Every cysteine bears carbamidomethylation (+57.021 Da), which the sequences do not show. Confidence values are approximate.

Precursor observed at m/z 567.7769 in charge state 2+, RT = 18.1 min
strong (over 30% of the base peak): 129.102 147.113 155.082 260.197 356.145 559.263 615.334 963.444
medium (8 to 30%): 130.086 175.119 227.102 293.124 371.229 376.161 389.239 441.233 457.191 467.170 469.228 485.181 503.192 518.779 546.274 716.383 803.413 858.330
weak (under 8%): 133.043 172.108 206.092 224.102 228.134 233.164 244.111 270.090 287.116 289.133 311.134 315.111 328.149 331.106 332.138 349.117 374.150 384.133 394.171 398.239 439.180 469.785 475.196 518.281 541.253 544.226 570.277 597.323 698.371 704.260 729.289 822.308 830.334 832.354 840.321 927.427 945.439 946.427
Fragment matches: 147.113 is y(1) +K, 260.197 is y(2) +I, 389.239 is y(3) +E, 518.281 is y(4) +E, 615.334 is y(5) +P, 716.383 is y(6) +T, 803.413 is y(7) +S, 963.444 is y(8) +C, 172.108 is b(1) +(+43.01)-K, 332.138 is b(2) +C, 129.102 is y(1)-H2O, 130.086 is y(1)-NH3, 371.229 is y(3)-H2O, 597.323 is y(5)-H2O, 698.371 is y(6)-H2O, 945.439 is y(8)-H2O, 315.111 is b(2)-NH3, 503.192 is b(4)-NH3, 729.289 is b(6)-NH3, 858.330 is b(7)-NH3, 559.263 is precursor-NH3²⁺, 227.102 is internal-PE, 328.149 is internal-TPE, 331.106 is internal-CST-H2O, 349.117 is internal-CST, 356.145 is internal-PEE, 457.191 is internal-TPEE, 469.228 is internal-PEEI, 133.043 is immonium C(cam)
Peptide: (+43.01)-KCSTPEEIK, 99%
PTMs: carbamylation on the N-terminus; Chemical formula: C46H79N13O18S; Precursor mass error: +0.5 ppm; Intensity explained: 71%; Bond coverage: 8 of 8; Source protein: Destrin (DSTN, P60981); Residues: 22-30; Protein's organism: Homo sapiens; Observed mass: 1133.539 Da; Residues whose order the peaks leave open: none

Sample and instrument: Source species: Homo sapiens. Recorded for this sample: clinical group: histologically normal; time: fetal; material: ovary; extract: basic reversed-phase peptide fractionation; method: basic reversed-phase fractionation, LTQ Orbitrap Elite; fraction: 03. Protein cleavage by trypsin. Frag. method: HCD.